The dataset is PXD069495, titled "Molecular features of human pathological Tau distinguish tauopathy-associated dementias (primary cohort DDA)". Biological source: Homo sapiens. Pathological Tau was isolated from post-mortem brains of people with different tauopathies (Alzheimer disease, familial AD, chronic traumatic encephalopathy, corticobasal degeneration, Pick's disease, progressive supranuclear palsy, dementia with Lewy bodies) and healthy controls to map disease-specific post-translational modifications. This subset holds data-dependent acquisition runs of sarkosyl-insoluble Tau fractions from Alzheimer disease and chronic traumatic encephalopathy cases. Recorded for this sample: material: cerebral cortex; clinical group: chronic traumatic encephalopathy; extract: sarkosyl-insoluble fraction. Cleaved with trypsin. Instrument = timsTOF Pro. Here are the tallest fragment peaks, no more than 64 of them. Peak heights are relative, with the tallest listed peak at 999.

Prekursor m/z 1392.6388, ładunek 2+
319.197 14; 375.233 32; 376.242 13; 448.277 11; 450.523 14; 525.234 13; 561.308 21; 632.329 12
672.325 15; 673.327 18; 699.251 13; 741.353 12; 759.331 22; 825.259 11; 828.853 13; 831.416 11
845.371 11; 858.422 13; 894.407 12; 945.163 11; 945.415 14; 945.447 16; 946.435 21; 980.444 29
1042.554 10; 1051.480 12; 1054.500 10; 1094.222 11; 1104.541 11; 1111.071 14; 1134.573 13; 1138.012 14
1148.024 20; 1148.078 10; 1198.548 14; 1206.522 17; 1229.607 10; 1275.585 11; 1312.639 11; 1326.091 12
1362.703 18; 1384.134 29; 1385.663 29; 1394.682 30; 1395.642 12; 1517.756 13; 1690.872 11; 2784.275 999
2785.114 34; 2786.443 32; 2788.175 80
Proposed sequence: SVEDLQWSPTENTVFASC[Propionamide]SADASIR 90%
Elemental formula: C118H182N32O44S
Calculated monoisotopic mass: 2783.2708 Da
Mass error: -2.8 ppm
Cleavages seen: 8 of 24
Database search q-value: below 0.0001
Protein: Glutamate-rich WD repeat-containing protein 1 (GRWD1, Q9BQ67)
Protein positions: 263-287
Protein's organism: Homo sapiens
Fragment annotation:
* 2784.275 = prec
* 375.233 = y(3)
* 1384.134 = prec-NH3^2
* 980.444 = y(9)
* 561.308 = y(5)
* 945.447 = b(8)
* 672.325 = b(6)
* 1198.548 = y(11)
* 632.329 = y(6)
* 1051.480 = y(10)